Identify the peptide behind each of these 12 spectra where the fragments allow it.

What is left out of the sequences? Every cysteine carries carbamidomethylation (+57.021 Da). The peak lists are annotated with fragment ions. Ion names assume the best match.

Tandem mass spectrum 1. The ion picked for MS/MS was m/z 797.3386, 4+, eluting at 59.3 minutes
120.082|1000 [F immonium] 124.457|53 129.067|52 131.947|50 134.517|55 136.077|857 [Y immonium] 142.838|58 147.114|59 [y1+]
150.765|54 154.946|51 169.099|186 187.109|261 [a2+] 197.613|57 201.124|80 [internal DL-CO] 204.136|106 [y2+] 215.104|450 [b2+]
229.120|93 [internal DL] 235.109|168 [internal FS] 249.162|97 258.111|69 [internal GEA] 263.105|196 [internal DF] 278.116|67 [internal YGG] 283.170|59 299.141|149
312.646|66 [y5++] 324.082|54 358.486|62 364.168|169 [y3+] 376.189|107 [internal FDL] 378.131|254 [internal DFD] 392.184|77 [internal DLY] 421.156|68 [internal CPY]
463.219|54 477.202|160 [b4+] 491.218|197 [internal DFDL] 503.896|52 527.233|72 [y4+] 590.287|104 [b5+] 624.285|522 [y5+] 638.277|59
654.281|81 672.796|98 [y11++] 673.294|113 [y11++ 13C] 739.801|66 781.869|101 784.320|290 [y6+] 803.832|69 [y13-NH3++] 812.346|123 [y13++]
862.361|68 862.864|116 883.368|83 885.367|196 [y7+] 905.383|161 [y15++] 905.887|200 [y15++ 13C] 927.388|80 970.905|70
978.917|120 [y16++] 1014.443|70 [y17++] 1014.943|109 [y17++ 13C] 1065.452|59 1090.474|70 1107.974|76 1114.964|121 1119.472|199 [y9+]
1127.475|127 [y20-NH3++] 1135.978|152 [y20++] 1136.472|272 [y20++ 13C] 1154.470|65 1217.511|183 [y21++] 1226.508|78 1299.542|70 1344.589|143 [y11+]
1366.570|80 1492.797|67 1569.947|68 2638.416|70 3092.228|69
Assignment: VDFDLYYGGEAFSVEQPQSFTCPYCGK plus a sodium ion in place of a proton (+21.982 Da), site not determined
Confidence in the match: probable
Also possible: n/a

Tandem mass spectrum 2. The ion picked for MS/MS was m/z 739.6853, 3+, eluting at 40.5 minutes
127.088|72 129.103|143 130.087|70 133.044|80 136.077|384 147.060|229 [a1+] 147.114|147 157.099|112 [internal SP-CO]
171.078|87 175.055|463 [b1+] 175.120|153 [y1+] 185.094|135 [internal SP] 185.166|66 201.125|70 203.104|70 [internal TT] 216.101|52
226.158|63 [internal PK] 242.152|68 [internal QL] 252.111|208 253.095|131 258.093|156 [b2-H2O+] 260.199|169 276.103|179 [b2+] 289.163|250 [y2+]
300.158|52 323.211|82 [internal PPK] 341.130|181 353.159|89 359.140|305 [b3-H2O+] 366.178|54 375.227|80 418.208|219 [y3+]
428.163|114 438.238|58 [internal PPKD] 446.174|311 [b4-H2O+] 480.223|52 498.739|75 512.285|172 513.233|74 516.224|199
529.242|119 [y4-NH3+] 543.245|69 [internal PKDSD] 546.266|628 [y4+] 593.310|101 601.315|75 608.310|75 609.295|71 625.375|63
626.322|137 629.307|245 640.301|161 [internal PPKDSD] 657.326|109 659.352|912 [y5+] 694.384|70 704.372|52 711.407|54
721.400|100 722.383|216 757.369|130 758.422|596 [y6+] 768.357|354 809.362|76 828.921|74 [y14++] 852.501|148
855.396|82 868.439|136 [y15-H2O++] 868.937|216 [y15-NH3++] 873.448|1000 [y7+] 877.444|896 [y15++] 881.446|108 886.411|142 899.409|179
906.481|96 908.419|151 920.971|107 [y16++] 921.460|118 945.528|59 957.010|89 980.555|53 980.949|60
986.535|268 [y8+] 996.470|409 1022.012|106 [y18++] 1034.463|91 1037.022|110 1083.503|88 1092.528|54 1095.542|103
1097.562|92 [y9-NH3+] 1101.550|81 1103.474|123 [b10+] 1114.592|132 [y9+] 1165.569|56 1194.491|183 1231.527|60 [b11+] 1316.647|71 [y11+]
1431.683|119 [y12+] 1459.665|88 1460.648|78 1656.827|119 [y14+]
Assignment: (carb)-MTTSPPKDSDQLDVIQENR
Confidence in the match: probable
Also possible: n/a
Modified residues: carbamylation on the N-terminus
Chemical formula: C90H149N27O36S
Error: -1.7 ppm
Share of listed intensity explained: 55%
Order taken from the database: P6-K7, S9-D10

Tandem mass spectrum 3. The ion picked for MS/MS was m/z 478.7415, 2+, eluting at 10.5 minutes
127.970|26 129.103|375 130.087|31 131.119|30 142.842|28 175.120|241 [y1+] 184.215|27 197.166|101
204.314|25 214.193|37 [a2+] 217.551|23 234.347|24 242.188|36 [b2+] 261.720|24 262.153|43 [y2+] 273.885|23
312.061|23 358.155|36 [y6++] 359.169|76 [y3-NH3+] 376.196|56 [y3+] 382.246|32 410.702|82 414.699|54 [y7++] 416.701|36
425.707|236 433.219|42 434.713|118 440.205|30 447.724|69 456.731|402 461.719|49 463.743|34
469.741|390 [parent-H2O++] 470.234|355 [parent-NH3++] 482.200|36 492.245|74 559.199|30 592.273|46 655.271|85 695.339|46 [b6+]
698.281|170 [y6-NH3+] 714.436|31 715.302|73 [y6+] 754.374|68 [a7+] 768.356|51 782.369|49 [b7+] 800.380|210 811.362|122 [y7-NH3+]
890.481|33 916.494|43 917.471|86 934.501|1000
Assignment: KITDTNSR plus a sodium ion in place of a proton (+21.982 Da), site not determined
Confidence in the match: probable
Also possible: n/a

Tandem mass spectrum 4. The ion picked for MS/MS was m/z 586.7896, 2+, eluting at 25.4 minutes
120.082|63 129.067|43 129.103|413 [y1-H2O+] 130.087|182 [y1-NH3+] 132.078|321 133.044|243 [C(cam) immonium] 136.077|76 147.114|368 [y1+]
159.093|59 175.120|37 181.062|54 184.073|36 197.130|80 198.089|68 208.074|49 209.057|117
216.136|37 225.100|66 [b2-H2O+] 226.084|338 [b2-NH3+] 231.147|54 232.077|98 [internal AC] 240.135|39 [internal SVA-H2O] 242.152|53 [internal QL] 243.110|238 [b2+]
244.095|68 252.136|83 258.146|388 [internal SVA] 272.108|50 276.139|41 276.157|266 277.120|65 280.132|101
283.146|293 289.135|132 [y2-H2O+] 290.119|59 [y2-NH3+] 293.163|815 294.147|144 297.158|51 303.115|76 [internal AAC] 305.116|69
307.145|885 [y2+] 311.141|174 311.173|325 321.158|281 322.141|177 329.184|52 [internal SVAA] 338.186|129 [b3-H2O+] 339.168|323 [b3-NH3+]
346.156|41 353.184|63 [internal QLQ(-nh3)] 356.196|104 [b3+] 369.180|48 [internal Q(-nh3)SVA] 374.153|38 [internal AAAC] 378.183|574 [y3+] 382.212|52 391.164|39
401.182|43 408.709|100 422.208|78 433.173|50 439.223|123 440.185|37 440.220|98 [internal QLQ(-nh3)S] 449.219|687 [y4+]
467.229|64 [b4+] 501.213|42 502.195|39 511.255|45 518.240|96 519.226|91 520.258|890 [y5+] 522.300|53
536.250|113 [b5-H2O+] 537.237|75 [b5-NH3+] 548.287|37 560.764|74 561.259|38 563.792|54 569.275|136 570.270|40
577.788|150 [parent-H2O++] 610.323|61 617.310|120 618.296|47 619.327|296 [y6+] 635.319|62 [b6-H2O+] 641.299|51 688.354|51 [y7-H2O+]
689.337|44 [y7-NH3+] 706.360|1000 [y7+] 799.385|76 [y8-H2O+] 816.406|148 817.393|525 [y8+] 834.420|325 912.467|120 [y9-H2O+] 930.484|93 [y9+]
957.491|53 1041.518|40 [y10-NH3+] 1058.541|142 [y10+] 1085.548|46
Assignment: NQLQ(-nh3)SVAAACK
Confidence in the match: outside chance
Also possible: N(-nh3)QLQSVAAACK (outside chance); NQ(-nh3)LQSVAAACK (outside chance)
Localization is not certain.

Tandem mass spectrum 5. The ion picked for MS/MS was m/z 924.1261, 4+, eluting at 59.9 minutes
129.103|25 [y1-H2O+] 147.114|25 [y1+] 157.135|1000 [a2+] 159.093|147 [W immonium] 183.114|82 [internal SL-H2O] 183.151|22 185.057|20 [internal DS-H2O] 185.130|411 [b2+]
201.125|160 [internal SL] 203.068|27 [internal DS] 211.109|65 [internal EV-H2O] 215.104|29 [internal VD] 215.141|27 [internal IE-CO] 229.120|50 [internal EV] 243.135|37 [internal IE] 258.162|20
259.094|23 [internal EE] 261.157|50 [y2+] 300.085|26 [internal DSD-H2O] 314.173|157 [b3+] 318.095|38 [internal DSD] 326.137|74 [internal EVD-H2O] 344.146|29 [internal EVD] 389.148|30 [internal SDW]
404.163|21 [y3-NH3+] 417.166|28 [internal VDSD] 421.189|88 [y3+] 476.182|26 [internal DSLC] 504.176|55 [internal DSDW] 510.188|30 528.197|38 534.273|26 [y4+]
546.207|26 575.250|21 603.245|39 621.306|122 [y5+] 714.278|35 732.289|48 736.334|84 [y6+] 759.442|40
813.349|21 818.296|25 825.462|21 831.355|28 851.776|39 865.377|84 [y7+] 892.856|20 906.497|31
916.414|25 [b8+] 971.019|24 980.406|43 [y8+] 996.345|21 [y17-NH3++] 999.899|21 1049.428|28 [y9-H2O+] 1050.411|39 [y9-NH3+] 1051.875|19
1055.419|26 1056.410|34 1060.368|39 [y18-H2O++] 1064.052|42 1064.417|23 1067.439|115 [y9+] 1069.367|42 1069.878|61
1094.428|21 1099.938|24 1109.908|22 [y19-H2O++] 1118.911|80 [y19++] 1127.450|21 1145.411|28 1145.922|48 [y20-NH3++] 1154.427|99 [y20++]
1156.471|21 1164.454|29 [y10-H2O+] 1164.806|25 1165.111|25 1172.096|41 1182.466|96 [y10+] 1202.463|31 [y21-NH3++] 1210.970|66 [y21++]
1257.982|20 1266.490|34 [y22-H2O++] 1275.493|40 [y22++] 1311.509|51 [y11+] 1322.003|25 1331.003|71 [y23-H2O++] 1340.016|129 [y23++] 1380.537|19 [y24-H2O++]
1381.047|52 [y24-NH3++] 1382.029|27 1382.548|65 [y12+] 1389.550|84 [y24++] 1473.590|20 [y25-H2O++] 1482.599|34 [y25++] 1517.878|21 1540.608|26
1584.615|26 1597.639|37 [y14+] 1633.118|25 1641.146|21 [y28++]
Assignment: AIEVDSDWVEELAVEEEDSQAEDSDEDSLCNK + a potassium ion in place of a proton (+37.956 Da) (site open)
Confidence in the match: probable
Also possible: n/a

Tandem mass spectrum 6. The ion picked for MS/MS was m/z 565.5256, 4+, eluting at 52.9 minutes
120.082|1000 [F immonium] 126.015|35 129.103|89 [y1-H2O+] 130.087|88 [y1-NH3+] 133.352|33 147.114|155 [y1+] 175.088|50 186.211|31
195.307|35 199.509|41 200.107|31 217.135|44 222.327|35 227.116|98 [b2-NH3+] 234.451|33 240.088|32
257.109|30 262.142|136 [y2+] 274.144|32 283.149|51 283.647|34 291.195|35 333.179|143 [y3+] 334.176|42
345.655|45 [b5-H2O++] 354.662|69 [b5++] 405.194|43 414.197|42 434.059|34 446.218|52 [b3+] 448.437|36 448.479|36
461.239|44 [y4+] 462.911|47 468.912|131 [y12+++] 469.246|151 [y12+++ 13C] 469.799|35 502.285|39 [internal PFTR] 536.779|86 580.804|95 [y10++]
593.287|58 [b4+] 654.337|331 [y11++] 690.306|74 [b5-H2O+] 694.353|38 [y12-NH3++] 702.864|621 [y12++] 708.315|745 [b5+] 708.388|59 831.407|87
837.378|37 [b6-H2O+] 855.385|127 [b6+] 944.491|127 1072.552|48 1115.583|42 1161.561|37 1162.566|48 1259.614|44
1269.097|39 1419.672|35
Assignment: SRW(ox)FDFPFTREEALQADK
Confidence in the match: favoured
Also possible: n/a

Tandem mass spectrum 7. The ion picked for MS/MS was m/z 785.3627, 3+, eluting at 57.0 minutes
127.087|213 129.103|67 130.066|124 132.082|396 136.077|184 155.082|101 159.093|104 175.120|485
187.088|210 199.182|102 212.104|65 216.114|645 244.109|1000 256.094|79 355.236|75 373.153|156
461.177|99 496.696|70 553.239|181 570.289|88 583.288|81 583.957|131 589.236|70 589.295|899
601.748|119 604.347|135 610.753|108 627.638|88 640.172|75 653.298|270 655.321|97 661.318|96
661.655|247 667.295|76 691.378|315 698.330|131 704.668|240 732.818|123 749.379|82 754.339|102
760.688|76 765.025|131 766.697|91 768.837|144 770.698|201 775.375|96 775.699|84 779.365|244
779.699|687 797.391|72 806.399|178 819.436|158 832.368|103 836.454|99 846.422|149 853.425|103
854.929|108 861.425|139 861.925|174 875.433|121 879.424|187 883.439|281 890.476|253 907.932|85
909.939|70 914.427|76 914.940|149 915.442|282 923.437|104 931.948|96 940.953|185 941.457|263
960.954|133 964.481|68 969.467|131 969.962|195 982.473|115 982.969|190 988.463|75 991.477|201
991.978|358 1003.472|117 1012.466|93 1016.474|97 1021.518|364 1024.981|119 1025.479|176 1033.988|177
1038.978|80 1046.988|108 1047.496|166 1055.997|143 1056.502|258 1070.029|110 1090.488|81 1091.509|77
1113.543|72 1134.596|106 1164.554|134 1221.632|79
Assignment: no reliable match

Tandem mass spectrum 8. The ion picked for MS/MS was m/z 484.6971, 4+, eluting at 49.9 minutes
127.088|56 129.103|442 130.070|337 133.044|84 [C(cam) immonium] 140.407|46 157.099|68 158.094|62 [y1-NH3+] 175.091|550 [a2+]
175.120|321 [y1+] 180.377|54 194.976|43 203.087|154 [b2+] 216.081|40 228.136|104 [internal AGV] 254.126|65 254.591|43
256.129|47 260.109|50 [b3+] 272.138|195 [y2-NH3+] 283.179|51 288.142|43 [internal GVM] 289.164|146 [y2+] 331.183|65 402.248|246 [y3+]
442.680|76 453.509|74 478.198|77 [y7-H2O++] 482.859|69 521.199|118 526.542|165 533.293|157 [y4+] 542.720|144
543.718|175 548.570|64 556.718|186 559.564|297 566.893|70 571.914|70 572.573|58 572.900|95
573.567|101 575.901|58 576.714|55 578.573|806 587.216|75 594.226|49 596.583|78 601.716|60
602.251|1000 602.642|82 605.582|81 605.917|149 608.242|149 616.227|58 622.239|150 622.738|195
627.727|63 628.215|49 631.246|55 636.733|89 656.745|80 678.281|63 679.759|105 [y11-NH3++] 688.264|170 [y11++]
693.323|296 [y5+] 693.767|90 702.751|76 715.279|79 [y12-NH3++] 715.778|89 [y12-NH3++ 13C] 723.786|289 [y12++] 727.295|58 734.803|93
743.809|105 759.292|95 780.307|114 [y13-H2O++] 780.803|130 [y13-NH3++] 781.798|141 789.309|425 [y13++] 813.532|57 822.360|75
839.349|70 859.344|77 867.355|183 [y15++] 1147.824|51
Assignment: MAGVMAQCGGLECMLNR + a calcium ion in place of two protons (+37.947 Da) (site open)
Confidence in the match: probable
Also possible: n/a

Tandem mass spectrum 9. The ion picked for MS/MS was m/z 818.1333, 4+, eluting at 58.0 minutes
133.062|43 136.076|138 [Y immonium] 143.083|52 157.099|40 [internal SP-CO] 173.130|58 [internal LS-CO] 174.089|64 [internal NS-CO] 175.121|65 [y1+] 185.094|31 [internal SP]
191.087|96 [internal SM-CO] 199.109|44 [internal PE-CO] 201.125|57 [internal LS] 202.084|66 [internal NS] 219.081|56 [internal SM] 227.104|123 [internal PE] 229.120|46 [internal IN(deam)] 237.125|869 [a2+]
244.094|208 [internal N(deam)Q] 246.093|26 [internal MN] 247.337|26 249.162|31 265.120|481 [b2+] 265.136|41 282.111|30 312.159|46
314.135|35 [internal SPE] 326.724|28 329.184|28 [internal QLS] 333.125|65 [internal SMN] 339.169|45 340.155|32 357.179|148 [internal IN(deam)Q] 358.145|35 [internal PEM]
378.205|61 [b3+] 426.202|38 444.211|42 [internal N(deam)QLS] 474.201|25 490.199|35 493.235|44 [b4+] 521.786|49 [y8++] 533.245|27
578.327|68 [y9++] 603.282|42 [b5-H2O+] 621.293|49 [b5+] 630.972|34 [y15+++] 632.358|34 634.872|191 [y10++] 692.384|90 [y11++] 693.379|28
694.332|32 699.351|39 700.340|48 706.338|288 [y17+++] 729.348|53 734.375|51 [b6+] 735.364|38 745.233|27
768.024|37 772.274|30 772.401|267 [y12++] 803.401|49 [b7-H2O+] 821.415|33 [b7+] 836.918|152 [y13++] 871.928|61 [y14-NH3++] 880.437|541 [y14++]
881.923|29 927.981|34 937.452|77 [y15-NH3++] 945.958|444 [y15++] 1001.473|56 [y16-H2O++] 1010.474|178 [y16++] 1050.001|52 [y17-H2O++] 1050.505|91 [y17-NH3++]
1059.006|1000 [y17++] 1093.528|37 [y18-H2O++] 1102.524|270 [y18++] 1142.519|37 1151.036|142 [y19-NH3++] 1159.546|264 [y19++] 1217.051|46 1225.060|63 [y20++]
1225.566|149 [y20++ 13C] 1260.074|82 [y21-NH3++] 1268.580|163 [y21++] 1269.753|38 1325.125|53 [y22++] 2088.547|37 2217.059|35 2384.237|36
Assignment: TYIN(deam)QLSMNSPEMSECDILHTLRWSSR
Confidence in the match: secure
Also possible: n/a
Modified residues: deamidation on N4
Chemical formula: C138H217N39O47S3
Error: +2.7 ppm
Share of listed intensity explained: 87%
Order taken from the database: T1-Y2, H20-S26

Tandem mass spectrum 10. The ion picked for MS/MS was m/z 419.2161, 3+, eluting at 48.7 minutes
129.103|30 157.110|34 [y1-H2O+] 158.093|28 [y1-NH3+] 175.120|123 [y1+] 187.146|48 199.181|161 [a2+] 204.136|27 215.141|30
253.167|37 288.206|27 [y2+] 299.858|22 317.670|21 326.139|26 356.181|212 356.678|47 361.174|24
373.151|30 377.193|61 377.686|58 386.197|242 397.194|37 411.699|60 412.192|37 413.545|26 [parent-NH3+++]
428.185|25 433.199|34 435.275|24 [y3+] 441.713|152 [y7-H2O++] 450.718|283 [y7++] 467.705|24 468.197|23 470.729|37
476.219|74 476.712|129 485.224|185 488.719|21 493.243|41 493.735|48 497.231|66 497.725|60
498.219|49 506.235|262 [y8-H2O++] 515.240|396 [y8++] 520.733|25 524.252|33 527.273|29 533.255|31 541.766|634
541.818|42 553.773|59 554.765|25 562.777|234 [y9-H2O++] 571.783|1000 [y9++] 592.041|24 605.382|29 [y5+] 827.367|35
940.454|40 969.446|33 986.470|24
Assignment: LLEEQGIFLR plus a calcium ion in place of two protons (+37.947 Da), site not determined
Confidence in the match: probable
Also possible: n/a

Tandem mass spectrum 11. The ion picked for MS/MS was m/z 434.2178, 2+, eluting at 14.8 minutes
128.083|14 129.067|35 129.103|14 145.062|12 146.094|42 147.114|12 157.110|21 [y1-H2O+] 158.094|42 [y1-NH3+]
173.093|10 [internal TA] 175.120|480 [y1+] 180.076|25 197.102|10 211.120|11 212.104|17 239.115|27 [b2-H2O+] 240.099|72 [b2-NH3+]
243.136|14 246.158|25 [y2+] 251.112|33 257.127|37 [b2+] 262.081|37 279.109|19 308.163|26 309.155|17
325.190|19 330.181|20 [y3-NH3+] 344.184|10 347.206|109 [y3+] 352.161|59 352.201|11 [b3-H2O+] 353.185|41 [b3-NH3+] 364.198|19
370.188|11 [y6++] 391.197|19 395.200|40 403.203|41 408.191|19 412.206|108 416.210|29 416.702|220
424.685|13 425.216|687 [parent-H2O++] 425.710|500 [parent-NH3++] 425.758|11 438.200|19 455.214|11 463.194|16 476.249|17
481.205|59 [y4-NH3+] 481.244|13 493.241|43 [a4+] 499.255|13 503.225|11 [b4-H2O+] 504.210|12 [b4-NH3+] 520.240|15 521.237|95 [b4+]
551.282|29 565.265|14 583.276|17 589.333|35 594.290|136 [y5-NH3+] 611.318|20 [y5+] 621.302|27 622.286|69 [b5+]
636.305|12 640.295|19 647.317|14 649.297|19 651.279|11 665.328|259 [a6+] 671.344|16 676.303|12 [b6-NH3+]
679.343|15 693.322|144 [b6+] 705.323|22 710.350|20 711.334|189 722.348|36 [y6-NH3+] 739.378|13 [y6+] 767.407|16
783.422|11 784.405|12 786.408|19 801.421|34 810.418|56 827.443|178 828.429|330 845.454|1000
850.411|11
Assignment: QQLETAR with a sodium ion in place of a proton (+21.982 Da) (unlocalised)
Confidence in the match: probable
Also possible: n/a

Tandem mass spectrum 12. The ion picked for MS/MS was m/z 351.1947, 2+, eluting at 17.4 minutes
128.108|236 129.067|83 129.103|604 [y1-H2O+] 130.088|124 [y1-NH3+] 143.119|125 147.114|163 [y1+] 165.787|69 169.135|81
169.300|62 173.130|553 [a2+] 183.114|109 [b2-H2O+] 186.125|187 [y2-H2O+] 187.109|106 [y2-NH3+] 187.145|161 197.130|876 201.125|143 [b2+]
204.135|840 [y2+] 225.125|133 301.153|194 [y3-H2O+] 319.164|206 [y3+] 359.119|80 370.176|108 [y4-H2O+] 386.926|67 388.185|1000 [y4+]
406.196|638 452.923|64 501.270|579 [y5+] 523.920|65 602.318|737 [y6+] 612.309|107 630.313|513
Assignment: VTIS(-h2o)DGK
Confidence in the match: uncertain
Also possible: VTISD(-h2o)GK (outside chance)
Localization is not certain.

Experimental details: Proteins were proteolysed with trypsin. Recorded with HCD fragmentation (instrument: Orbitrap Exploris 480).